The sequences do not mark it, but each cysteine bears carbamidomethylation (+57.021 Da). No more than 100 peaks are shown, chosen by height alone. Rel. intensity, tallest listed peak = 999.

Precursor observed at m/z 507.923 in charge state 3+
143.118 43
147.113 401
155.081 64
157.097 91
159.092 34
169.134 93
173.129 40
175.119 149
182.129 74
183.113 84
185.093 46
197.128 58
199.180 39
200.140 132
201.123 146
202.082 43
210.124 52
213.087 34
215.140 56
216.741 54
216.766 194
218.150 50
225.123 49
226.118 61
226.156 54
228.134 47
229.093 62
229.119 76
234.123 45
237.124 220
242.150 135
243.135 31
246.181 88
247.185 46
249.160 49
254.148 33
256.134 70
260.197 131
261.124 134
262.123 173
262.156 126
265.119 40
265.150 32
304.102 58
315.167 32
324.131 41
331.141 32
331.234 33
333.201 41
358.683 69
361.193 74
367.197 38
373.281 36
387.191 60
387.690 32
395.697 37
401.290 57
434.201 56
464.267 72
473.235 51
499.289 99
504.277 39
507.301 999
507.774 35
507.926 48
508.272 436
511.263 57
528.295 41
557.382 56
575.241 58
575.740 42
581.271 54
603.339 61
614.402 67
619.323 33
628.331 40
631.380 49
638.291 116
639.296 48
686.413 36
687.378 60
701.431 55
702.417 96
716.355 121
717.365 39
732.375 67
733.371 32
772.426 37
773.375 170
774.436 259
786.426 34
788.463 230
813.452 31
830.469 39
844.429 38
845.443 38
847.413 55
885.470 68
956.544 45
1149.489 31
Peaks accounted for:
ion	m/z
y1	147.113
b4-NH3 2+	256.134
y2	260.197
y3	373.281
b6 2+	395.697
p 3+	507.926
b4-NH3	511.263
b4	528.295
b9 2+	575.241
b9 2+ isotope	575.740
y5	603.339
y6	732.375
y7	847.413
b9	1149.489
Sequence: KRQDFDEDDILK, firm, 99%
Modifications: none | Chemical formula: C65H104N18O24 | Explained intensity: 13% | Protein: Eukaryotic translation initiation factor 5B (EIF5B, F1N6Y7) | Residues: 49-60 | Taxon: Bos taurus | Measured neutral mass: 1520.747 Da | Residues the ladder does not order: K1-D4
Another precursor seems to contribute: GGNFGFGDSR, 2+, precursor 507.23. Ions: y1 175.119, b3 229.093, y4 434.201, y5 581.271, y6 638.291

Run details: Species sampled: Bos taurus. Sample details: material: anterior pituitary; time: 21 weeks of age. The protein sample was treated with trypsin for digestion. Instrument: Q Exactive HF; fragmentation: HCD.